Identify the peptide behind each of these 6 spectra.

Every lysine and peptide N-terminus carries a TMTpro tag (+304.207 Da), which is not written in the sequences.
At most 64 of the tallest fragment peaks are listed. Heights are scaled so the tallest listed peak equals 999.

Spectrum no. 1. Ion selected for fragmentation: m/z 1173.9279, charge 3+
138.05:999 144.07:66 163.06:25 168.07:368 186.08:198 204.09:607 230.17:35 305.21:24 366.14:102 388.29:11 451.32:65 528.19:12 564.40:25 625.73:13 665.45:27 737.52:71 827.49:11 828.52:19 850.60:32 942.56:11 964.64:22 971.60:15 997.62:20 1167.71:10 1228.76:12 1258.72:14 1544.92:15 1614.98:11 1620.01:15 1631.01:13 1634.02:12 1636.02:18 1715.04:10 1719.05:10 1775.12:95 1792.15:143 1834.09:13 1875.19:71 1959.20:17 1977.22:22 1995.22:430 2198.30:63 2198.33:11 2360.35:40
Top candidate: KLNYTLK with an N-glycan of about 1728 Da, composition not settled [high]
Explained peaks: 138.05 [HexNAc fragment]; 144.07 [HexNAc fragment]; 168.07 [HexNAc-2H2O]; 186.08 [HexNAc-H2O]; 204.09 [HexNAc]; 305.21 [intact tag]; 366.14 [HexHexNAc]; 451.32 [y1]; 528.19 [Hex2HexNAc]; 564.40 [y2]; 665.45 [y3]; 737.52 [b1]; 828.52 [y4]; 850.60 [b2]; 942.56 [y5]; 964.64 [b3]; 1228.76 [b5]; 1792.15 [Y0]; 1995.22 [Y1]; 2198.30 [Y2]; 2360.35 [Y3]

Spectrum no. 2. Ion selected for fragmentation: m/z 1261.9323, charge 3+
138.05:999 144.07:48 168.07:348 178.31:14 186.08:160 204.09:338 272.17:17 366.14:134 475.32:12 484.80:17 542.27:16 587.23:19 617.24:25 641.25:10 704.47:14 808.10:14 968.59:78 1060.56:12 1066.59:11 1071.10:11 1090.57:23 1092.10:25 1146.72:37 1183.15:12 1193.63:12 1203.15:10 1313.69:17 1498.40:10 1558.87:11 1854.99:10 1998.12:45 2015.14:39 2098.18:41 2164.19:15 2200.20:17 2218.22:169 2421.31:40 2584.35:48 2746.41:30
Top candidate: GLNLTEDTYKPR carrying about 1769 Da of N-glycan of unsettled composition [high]
Explained peaks: 138.05 [HexNAc fragment]; 144.07 [HexNAc fragment]; 168.07 [HexNAc-2H2O]; 186.08 [HexNAc-H2O]; 204.09 [HexNAc]; 272.17 [y2]; 366.14 [HexHexNAc]; 475.32 [b2]; 484.80 [y5 2+]; 704.47 [y3]; 968.59 [y5]; 1066.59 [y6-NH3]; 1313.69 [y8]; 2015.14 [Y0]; 2218.22 [Y1]; 2421.31 [Y2]

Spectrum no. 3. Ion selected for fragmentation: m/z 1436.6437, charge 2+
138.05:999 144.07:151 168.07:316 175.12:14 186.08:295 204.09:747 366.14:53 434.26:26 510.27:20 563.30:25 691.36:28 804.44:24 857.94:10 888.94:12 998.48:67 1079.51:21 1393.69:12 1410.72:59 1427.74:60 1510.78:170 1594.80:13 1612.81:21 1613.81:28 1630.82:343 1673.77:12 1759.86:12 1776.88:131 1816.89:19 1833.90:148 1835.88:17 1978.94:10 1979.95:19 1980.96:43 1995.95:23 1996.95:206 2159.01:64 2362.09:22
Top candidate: EEQIN(+1444.53)STFR [high]
Precursor mass error: +0.4 ppm; Backbone bonds with an ion: 6 of 8; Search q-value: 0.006
Explained peaks: 138.05 [HexNAc fragment]; 144.07 [HexNAc fragment]; 168.07 [HexNAc-2H2O]; 175.12 [y1]; 186.08 [HexNAc-H2O]; 204.09 [HexNAc]; 366.14 [HexHexNAc]; 434.26 [b1]; 510.27 [y4]; 563.30 [b2]; 691.36 [b3]; 804.44 [b4]; 888.94 [Y1+Fuc 2+]; 998.48 [Y3 2+]; 1079.51 [Y4 2+]; 1427.74 [Y0]; 1630.82 [Y1]; 1776.88 [Y1+Fuc]; 1833.90 [Y2]; 1979.95 [Y2+Fuc]; 1980.96 [Y2+Fuc iso1]; 1995.95 [Y3]

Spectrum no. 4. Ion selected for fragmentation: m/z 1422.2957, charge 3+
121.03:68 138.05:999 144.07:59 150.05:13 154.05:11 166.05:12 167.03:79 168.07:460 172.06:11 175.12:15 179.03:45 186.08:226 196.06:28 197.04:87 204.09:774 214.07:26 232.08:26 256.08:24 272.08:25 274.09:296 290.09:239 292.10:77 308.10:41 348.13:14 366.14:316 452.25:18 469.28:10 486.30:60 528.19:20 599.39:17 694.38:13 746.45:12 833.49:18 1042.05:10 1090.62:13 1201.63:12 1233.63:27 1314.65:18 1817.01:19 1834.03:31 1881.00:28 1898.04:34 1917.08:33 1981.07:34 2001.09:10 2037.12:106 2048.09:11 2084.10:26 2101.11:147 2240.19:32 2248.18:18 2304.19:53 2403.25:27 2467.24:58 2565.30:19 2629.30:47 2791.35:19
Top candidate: M(+15.99)IENGSLSFLPTLR plus an N-glycan near 2367 Da; its composition is open [high]
Explained peaks: 138.05 [HexNAc fragment]; 144.07 [HexNAc fragment]; 168.07 [HexNAc-2H2O]; 175.12 [y1]; 186.08 [HexNAc-H2O]; 204.09 [HexNAc]; 274.09 [NeuAc-H2O]; 292.10 [NeuAc]; 366.14 [HexHexNAc]; 452.25 [b1]; 469.28 [y4-NH3]; 486.30 [y4]; 528.19 [Hex2HexNAc]; 599.39 [y5]; 694.38 [b3]; 746.45 [y6]; 833.49 [y7]; 1090.62 [y10]; 1233.63 [Y3 2+]; 1314.65 [Y4 2+]; 1898.04 [Y0]; 2101.11 [Y1]; 2304.19 [Y2]

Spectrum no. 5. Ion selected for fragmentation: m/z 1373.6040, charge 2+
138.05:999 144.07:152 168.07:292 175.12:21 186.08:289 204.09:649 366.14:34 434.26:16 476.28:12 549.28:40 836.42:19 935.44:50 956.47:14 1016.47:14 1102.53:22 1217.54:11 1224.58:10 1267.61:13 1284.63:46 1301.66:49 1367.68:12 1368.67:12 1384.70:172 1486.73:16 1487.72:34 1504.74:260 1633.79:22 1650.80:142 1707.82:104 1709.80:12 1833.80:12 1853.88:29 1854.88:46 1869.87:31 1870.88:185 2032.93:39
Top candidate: EDYN(+1444.53)STLR [high]
Precursor mass error: +0.4 ppm; Backbone bonds with an ion: 4 of 7; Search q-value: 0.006
Explained peaks: 138.05 [HexNAc fragment]; 144.07 [HexNAc fragment]; 168.07 [HexNAc-2H2O]; 175.12 [y1]; 186.08 [HexNAc-H2O]; 204.09 [HexNAc]; 366.14 [HexHexNAc]; 434.26 [b1]; 476.28 [y4]; 549.28 [b2]; 935.44 [Y3 2+]; 1016.47 [Y4 2+]; 1301.66 [Y0]; 1504.74 [Y1]; 1650.80 [Y1+Fuc]; 1707.82 [Y2]; 1853.88 [Y2+Fuc]; 1854.88 [Y2+Fuc iso1]; 1869.87 [Y3]

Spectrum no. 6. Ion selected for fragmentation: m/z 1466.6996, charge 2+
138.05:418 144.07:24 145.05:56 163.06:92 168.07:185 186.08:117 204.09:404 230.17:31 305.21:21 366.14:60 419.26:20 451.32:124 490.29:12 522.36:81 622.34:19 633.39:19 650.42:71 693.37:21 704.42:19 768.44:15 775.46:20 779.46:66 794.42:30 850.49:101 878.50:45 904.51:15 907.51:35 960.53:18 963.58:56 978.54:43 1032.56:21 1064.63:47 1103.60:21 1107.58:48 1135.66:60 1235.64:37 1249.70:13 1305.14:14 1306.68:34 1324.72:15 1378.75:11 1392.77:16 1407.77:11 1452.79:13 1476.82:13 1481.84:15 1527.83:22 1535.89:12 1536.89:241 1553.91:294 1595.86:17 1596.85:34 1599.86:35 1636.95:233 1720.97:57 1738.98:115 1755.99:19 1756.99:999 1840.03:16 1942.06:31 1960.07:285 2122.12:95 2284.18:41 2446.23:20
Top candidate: N(+1378.48)ATLAEQAK [high]
Precursor mass error: +0.7 ppm; Backbone bonds with an ion: 8 of 8; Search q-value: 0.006
Explained peaks: 138.05 [HexNAc fragment]; 144.07 [HexNAc fragment]; 168.07 [HexNAc-2H2O]; 186.08 [HexNAc-H2O]; 204.09 [HexNAc]; 305.21 [intact tag]; 366.14 [HexHexNAc]; 419.26 [b1]; 451.32 [y1]; 490.29 [b2]; 522.36 [y2]; 633.39 [y3-NH3]; 650.42 [y3]; 704.42 [b4]; 775.46 [b5]; 779.46 [y4]; 850.49 [y5]; 904.51 [b6]; 963.58 [y6]; 1032.56 [b7]; 1064.63 [y7]; 1103.60 [b8]; 1135.66 [y8]; 1553.91 [Y0]; 1756.99 [Y1]; 1960.07 [Y2]; 2122.12 [Y3]; 2284.18 [Y4]; 2446.23 [Y5]

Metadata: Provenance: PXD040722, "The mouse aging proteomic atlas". Source organism: Mus musculus. Proteins were digested with trypsin. Instrument of acquisition: Orbitrap Fusion Lumos.